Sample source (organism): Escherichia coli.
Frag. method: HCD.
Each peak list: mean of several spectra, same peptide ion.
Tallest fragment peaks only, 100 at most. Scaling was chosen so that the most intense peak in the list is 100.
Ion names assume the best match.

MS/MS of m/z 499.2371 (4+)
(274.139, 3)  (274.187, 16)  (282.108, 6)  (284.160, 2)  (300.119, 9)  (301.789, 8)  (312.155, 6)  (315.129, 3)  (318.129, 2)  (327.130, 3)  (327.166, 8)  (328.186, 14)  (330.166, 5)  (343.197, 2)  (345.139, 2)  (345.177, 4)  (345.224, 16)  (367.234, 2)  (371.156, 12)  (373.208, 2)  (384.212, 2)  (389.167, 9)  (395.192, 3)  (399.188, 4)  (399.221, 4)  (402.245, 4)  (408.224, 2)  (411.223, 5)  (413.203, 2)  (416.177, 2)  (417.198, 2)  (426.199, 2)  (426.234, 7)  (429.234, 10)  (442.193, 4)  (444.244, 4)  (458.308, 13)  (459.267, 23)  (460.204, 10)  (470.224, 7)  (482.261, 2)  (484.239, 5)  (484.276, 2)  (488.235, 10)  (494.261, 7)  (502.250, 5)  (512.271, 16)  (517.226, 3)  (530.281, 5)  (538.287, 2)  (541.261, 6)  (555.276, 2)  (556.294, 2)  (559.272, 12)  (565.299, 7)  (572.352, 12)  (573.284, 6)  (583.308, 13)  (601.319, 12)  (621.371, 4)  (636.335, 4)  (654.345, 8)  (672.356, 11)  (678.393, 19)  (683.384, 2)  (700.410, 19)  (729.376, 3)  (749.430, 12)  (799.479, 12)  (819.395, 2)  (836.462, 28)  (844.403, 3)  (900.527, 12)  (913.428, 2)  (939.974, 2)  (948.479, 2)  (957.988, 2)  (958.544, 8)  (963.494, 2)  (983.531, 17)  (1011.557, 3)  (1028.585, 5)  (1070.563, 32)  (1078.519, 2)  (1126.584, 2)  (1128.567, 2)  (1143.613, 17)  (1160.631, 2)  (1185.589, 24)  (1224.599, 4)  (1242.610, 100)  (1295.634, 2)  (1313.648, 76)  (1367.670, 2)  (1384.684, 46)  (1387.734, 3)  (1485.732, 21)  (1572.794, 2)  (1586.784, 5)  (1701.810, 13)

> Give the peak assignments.
274.14 internal TTA
274.19 y2
300.12 internal DTT-H2O
312.16 internal IDT-H2O
315.13 internal AAGD
318.13 internal DTT
328.19 b3
330.17 internal IDT
345.18 internal TTAA
345.22 y3
389.17 internal DTTA
411.22 b4-H2O
429.23 b4
458.31 y4
512.27 b5-H2O
530.28 b5
583.31 b6-H2O
601.32 b6
621.37 y5
654.35 b7-H2O
672.36 b7
678.39 y6
729.38 b8
749.43 y7
836.46 y8
844.40 b9
913.43 b10-H3PO4
983.53 y9
1224.60 y12-H3PO4
1295.63 y13-H3PO4

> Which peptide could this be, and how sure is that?
VIDTTAAGDS(+79.97)FSAGYLAVR (probable)

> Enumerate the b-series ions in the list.
b3, b4, b5, b6, b7, b8 and b9.